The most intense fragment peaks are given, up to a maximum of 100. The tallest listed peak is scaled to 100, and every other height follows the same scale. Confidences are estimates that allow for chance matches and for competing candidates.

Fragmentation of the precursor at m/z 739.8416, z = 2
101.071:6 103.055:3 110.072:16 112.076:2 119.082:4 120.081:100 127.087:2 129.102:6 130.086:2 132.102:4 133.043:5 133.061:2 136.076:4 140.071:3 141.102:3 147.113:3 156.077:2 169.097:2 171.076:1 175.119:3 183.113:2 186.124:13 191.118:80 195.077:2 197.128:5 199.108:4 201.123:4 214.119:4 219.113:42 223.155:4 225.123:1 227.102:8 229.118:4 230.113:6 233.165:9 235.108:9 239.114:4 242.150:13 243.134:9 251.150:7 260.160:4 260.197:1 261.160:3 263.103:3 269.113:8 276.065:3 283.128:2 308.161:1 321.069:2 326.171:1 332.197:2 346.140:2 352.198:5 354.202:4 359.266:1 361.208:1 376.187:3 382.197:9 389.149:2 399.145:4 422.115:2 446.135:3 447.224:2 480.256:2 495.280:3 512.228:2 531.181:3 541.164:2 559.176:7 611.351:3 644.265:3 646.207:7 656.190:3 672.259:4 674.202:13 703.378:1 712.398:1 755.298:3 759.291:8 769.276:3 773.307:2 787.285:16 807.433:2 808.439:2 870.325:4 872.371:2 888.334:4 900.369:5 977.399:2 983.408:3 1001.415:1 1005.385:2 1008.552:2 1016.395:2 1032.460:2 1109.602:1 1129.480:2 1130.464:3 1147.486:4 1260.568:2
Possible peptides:
- AFLDC[+57.0215]C[+57.0215]THITQL	0.99
PTMs: carbamidomethylation on C5 and carbamidomethylation on C6; Molecular formula: C63H99N17O20S2; Theoretical neutral mass: 1477.6694 Da; Bond coverage: 9 of 11; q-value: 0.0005; Neutral mass: 1477.669 Da; Peptide ends: one end was not made by the enzyme
Annotation: 120.081 [imm. F] | 191.118 [a2] | 219.113 [b2] | 110.072 [imm. H] | 242.150 [y2-H2O] | 243.134 [y2-NH3] | 233.165 [FL-CO internal] | 559.176 [C[+57.0215]C[+57.0215]TH internal] | 251.150 [HI internal] | 101.071 [imm. Q] | 230.113 [TQ internal] | 352.198 [THI internal] | 133.043 [imm. C(cam)] | 223.155 [HI-CO internal] | 229.118 [LD internal] | 399.145 [C[+57.0215]TH internal] | 239.114 [TH internal] | 201.123 [LD-CO internal] | 1147.486 [y9] | 132.102 [y1] | 260.160 [y2] | 611.351 [y5] | 276.065 [DC[+57.0215] internal] | 376.187 [FLD internal] | 1130.464 [y9-NH3] | 261.160 [FL internal] | 1005.385 [b8] | 389.149 [LDC[+57.0215] internal] | 1129.480 [y9-H2O] | 977.399 [a8] | 332.197 [b3] | 512.228 [C[+57.0215]THI internal] | 422.115 [C[+57.0215]C[+57.0215]T internal] | 1032.460 [y8] | 480.256 [HITQ internal] | 447.224 [b4] | 1260.568 [y10] | 321.069 [C[+57.0215]C[+57.0215] internal] | 361.208 [y3] | 712.398 [y6]

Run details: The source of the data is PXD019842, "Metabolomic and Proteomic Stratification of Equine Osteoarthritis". The sample material stems from Equus caballus. Recorded for this sample: material: synovial fluid; extract: ProteoMiner depleted. Protease for the digest: trypsin. Instrument: Q Exactive.